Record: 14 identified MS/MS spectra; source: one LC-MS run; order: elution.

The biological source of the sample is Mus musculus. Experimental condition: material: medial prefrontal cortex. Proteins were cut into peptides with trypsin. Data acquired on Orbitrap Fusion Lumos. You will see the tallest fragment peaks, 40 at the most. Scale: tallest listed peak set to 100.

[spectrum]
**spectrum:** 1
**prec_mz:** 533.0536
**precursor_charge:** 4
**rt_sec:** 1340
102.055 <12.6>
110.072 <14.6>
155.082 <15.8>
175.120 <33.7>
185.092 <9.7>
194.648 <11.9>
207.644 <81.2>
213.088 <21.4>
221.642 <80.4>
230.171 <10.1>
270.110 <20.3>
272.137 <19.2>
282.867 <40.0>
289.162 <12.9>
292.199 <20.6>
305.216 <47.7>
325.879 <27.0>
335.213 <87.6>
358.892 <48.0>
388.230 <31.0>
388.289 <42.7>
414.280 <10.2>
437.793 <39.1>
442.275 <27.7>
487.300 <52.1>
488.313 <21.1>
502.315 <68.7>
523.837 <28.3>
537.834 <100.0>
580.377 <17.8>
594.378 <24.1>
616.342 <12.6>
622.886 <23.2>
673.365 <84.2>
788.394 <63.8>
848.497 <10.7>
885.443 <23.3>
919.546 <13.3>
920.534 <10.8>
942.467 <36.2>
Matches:
1. [+304.2071]-HK[+304.2071]EAIGPDGEVVNR | 0.90
Calculated mass: 2128.1886 Da; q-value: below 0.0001; Neutral mass: 2128.185 Da
Explained peaks:
102.055  imm(E)
110.072  imm(H)
155.082  GP internal
175.120  y1
185.092  PD-CO internal
213.088  PD internal
221.642  b1++
270.110  GPD internal
272.137  y2-NH3
289.162  y2
292.199  b2+++
305.216  tag ion
335.213  b3+++
358.892  b4+++
388.230  y3
414.280  a1
437.793  b2++
442.275  b1
487.300  y4
502.315  b3++
537.834  b4++
594.378  b5++
616.342  y5
622.886  b6++
673.365  y6
788.394  y7
885.443  y8
942.467  y9

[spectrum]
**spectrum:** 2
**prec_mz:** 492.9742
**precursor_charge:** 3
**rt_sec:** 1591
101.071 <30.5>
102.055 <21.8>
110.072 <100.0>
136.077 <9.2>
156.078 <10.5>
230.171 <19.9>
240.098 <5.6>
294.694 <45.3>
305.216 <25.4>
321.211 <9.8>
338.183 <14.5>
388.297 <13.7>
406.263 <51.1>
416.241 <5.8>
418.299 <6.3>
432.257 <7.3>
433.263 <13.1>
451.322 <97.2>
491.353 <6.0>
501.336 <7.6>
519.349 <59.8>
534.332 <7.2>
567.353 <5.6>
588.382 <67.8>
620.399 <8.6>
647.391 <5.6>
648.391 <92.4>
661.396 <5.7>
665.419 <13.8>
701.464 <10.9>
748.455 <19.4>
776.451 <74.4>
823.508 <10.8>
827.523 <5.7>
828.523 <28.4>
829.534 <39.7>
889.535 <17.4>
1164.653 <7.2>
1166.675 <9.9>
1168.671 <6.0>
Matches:
1. [+304.2071]-TIEQIHK[+304.2071] | 0.99
Calculated mass: 1475.8957 Da; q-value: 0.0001; Neutral mass: 1475.901 Da
Explained peaks:
101.071  imm(Q)
102.055  imm(E)
110.072  imm(H)
294.694  y2++
305.216  tag ion
406.263  b1
451.322  y1
491.353  a2
501.336  b2-H2O
519.349  b2
588.382  y2
620.399  a3
648.391  b3
701.464  y3
748.455  a4
776.451  b4
889.535  b5

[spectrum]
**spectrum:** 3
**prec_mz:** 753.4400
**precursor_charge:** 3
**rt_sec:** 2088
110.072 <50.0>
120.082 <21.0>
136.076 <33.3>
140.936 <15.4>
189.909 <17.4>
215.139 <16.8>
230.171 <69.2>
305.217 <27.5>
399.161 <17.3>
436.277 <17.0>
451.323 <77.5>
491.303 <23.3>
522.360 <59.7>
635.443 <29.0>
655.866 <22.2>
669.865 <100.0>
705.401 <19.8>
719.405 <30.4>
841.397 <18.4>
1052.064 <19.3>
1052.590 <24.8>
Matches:
1. [+304.2071]-K[+304.2071]EDGEGNVWIAK[+304.2071] | 0.99
Calculated mass: 2257.2888 Da; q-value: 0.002; Neutral mass: 2257.298 Da
Explained peaks:
305.217  tag ion
451.323  y1
491.303  b3++
522.360  y2
635.443  y3
669.865  b7++
719.405  b8++

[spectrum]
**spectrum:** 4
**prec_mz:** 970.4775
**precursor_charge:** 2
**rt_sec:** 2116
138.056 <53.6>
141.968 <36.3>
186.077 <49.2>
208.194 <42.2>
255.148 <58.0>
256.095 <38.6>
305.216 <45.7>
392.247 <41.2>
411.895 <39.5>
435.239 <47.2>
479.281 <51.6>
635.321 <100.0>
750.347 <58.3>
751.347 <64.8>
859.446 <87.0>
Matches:
1. [+304.2071]-SSPPMLSADDAEYPR | 0.90
Calculated mass: 1938.9318 Da; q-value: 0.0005; Neutral mass: 1938.940 Da
Explained peaks:
255.148  y2-NH3
305.216  tag ion
392.247  b1
435.239  y3
479.281  b2
635.321  y5
750.347  y6

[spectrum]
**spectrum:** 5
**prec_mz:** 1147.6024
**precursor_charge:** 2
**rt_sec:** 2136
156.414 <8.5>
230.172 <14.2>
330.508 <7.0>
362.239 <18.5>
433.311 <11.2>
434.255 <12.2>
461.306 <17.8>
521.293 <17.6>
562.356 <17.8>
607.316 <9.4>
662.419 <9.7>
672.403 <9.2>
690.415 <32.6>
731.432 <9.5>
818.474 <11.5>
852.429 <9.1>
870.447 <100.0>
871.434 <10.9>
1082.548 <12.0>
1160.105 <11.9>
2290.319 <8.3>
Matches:
1. [+304.2071]-ESPLSPPTVPDPGGATPGSAR | 0.90
Calculated mass: 2293.1875 Da; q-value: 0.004; Neutral mass: 2293.190 Da
Explained peaks:
434.255  b1
521.293  b2
607.316  PPTVPD internal
731.432  b4
818.474  b5
852.429  y10-H2O
870.447  y10
1082.548  y12

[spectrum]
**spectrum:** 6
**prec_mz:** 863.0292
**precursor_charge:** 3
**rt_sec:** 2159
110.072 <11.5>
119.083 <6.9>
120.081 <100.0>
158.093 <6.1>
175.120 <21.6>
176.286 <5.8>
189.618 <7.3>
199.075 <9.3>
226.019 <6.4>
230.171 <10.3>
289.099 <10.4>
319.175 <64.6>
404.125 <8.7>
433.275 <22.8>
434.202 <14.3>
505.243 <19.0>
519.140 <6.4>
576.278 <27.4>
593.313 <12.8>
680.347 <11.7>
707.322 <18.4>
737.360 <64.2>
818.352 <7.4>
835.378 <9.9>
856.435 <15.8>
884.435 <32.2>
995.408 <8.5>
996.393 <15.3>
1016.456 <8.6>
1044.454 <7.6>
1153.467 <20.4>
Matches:
1. [+304.2071]-QC[+57.0215]SGFC[+57.0215]ENFGTC[+57.0215]QMAADGSR | 0.90
Calculated mass: 2586.0681 Da; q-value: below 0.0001; Neutral mass: 2586.066 Da
Explained peaks:
120.081  imm(F)
158.093  y1-NH3
175.120  y1
289.099  C[+57.0215]Q internal
319.175  y3
404.125  C[+57.0215]EN internal
433.275  b1
434.202  y4
505.243  y5
576.278  y6
593.313  b2
680.347  b3
707.322  y7
737.360  b4
818.352  y8-NH3
835.378  y8
856.435  a5
884.435  b5
995.408  y9
1044.454  b6
1153.467  y11

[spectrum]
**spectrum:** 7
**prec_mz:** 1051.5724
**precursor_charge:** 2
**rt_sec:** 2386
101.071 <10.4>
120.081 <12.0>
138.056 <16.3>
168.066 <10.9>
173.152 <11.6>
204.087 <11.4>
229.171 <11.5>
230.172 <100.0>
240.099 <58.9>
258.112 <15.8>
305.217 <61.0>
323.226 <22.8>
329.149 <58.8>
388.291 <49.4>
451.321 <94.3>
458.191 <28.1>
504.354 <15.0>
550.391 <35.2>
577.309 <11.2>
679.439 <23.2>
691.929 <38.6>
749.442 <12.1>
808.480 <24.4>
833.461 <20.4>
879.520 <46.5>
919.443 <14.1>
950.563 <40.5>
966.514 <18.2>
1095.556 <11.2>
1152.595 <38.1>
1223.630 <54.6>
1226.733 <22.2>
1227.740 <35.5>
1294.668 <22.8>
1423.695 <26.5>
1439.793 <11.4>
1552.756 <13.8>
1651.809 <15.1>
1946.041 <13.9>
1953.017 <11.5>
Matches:
1. [+42.0106]-SQAEFDK[+304.2071]AAEEVK[+304.2071] | 0.99
Calculated mass: 2101.1188 Da; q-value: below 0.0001; Neutral mass: 2101.130 Da
Explained peaks:
101.071  imm(Q)
120.081  imm(F)
240.099  b2-H2O
258.112  b2
305.217  tag ion
329.149  b3
451.321  y1
458.191  b4
550.391  y2
679.439  y3
691.929  y7++
749.442  y8++
808.480  y4
879.520  y5
950.563  y6
1152.595  b7
1223.630  b8
1294.668  b9
1423.695  b10
1552.756  b11
1651.809  b12

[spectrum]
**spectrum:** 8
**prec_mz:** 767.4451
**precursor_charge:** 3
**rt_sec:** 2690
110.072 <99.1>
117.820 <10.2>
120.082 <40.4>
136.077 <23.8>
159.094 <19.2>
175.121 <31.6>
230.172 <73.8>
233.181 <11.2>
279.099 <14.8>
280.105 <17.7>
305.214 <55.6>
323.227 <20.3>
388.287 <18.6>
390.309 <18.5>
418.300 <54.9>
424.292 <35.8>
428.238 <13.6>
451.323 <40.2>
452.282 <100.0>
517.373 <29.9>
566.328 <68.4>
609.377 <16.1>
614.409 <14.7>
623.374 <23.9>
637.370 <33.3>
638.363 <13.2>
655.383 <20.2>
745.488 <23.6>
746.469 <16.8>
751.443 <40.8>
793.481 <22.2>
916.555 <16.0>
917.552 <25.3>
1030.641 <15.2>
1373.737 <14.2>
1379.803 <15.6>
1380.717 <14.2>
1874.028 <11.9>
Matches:
1. [+304.2071]-LVLDGNLLNNHGLGDK[+304.2071] | 0.90
Calculated mass: 2299.3145 Da; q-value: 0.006; Neutral mass: 2299.313 Da
Explained peaks:
110.072  imm(H)
390.309  a1
418.300  b1
451.323  y1
517.373  b2
623.374  y3
745.488  b4
793.481  y5
916.555  b6

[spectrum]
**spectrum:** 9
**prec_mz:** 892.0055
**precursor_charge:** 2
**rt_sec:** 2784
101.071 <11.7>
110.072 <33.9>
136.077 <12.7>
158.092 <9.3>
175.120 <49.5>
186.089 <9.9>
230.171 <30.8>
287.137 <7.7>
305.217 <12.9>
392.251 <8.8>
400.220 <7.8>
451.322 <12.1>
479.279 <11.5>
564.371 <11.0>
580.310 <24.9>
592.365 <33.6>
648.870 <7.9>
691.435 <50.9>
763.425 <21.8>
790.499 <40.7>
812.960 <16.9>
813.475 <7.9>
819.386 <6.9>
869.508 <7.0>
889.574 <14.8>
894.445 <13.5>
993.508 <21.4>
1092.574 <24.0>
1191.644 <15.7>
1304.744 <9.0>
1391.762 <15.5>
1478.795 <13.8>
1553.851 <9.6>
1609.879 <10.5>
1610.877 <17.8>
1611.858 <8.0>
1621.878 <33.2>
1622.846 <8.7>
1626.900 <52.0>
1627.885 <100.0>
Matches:
1. [+304.2071]-SSLVVVGQEYLER | 0.99
Calculated mass: 1781.9848 Da; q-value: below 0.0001; Neutral mass: 1781.996 Da
Explained peaks:
101.071  imm(Q)
136.077  imm(Y)
158.092  y1-NH3
175.120  y1
186.089  GQ internal
287.137  y2-NH3
305.217  tag ion
392.251  b1
400.220  y3-NH3
479.279  b2
564.371  a3
580.310  y4
592.365  b3
691.435  b4
790.499  b5
889.574  b6
894.445  y7
993.508  y8
1092.574  y9
1191.644  y10
1304.744  y11
1391.762  y12

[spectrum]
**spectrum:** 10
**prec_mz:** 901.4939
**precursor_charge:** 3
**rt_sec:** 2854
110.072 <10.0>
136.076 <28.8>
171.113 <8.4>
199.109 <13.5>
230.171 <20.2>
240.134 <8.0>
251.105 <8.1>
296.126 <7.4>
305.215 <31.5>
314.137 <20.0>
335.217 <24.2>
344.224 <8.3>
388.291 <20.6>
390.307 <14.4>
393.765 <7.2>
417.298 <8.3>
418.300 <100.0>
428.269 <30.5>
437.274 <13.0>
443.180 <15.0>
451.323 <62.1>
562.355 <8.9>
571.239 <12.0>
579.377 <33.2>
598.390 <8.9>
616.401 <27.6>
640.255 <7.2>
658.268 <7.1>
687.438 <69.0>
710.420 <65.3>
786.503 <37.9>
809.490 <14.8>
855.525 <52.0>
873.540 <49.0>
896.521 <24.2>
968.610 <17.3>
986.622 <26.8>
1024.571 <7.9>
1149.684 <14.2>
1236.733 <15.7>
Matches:
1. [+304.2071]-LPTAVSLYSPTDEQSVMQK[+304.2071] | 0.99
Calculated mass: 2701.4494 Da; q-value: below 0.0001; Neutral mass: 2701.460 Da
Explained peaks:
136.076  imm(Y)
171.113  AV internal
199.109  PT internal
251.105  YS internal
296.126  PTD-H2O internal
305.215  tag ion
314.137  PTD internal
390.307  a1
418.300  b1
443.180  PTDE internal
451.323  y1
562.355  y2-NH3
571.239  PTDEQ internal
579.377  y2
598.390  b3-H2O
616.401  b3
658.268  PTDEQS internal
687.438  b4
710.420  y3
786.503  b5
809.490  y4
855.525  b6-H2O
873.540  b6
896.521  y5
968.610  b7-H2O
986.622  b7
1024.571  y6
1149.684  b8

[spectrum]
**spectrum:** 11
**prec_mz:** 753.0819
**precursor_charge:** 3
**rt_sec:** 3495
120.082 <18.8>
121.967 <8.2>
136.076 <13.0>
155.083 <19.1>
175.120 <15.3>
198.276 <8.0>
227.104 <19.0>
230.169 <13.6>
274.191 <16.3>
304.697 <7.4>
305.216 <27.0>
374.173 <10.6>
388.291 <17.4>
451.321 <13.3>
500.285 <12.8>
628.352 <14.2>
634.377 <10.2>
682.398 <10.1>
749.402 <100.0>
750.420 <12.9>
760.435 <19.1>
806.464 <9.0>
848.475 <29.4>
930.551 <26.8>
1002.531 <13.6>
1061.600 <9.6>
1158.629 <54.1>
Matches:
1. [+304.2071]-TLDDVPGPPMGILFPEVR | 0.99
Calculated mass: 2256.2149 Da; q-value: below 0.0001; Neutral mass: 2256.224 Da
Explained peaks:
120.082  imm(F)
155.083  PG internal
175.120  y1
227.104  PE internal
274.191  y2
305.216  tag ion
374.173  FPE internal
500.285  y4
628.352  y11++
634.377  b3
749.402  b4
760.435  y6
848.475  b5
930.551  y8
1002.531  b7
1061.600  y9
1158.629  y10

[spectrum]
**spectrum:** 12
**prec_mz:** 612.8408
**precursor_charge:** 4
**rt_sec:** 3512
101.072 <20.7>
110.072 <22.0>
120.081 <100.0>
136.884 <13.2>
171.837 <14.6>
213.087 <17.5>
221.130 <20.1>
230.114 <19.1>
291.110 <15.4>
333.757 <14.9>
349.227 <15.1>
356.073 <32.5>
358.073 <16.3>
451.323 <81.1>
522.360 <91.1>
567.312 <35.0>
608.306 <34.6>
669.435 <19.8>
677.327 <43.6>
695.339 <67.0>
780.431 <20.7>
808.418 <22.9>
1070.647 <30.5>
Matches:
1. [+304.2071]-DGMSLQTLTQGLETFAK[+304.2071] | 0.90
Calculated mass: 2447.3227 Da; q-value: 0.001; Neutral mass: 2447.334 Da
Explained peaks:
101.072  imm(Q)
120.081  imm(F)
230.114  QT internal
451.323  y1
522.360  y2
608.306  b3
669.435  y3
677.327  b4-H2O
695.339  b4
780.431  a5
808.418  b5

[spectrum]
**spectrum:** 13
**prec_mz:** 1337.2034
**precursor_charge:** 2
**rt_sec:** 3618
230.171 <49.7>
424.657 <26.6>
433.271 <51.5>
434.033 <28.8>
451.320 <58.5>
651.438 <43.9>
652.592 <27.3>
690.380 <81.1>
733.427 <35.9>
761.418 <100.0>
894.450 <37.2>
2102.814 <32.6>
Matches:
1. [+304.2071]-QQEAPDLFQWLC[+57.0215]SDSLK[+304.2071] | 0.90
Calculated mass: 2672.3765 Da; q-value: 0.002; Neutral mass: 2672.392 Da
Explained peaks:
433.271  b1
451.320  y1
651.438  y3
690.380  b3
761.418  b4

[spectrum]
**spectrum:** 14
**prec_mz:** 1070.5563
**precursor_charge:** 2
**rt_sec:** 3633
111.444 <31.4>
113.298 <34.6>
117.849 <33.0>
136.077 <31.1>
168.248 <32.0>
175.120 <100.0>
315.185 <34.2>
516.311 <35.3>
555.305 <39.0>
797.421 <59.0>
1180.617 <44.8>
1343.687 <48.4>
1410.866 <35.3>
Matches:
1. [+304.2071]-YSLEYYMGLAEELVR | 0.90
Calculated mass: 2139.0883 Da; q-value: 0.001; Neutral mass: 2139.098 Da
Explained peaks:
136.077  imm(Y)
175.120  y1
516.311  y4
555.305  b2
797.421  b4
1180.617  y10
1343.687  y11